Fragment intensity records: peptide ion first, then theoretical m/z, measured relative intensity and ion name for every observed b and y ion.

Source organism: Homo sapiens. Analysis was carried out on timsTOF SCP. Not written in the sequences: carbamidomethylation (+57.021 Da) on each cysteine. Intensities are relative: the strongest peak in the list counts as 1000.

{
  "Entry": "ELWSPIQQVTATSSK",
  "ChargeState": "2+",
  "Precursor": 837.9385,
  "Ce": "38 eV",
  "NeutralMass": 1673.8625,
  "x": [234.145,321.177,422.225,429.213,493.262,516.245,594.309,613.298,693.378,726.382,821.436,854.441,949.495,1159.632,1246.664],
  "intensity": [473,545,582,864,100,982,600,773,1000,618,609,918,646,182,845],
  "ann": ["y2","y3","y4","b3","y5","b4","y6","b5","y7","b6","y8","b7","y9","y11","y12"]
}

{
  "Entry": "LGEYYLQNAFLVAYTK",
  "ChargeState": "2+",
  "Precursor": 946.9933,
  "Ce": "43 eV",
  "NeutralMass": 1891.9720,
  "x": [248.160,300.155,411.224,463.219,482.261,581.329,626.282,694.413,739.366,841.482,867.425,912.519,1026.562,1052.505,1154.620,1199.573,1267.704,1411.726,1430.768],
  "intensity": [394,409,391,563,1000,298,148,265,268,225,280,437,271,65,348,203,114,194,126],
  "ann": ["y2","b3","y3","b4","y4","y5","b5","y6","b6","y7","b7","y8","y9","b9","y10","b10","y11","b12","y12"]
}

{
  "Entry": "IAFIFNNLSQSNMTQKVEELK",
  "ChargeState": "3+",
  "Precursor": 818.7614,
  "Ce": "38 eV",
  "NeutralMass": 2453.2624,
  "x": [260.197,332.197,389.239,445.281,518.282,610.321,706.392,745.445,817.925,873.504,874.946,931.967,974.552,1005.502,1062.044,1306.667],
  "intensity": [808,660,179,500,577,1000,282,154,160,397,346,539,429,756,276,570],
  "ann": ["y2","b3","y3","b4","y4","y10++","b6","y6","y14++","y7","y15++","y16++","y8","y17++","y18++","y11"]
}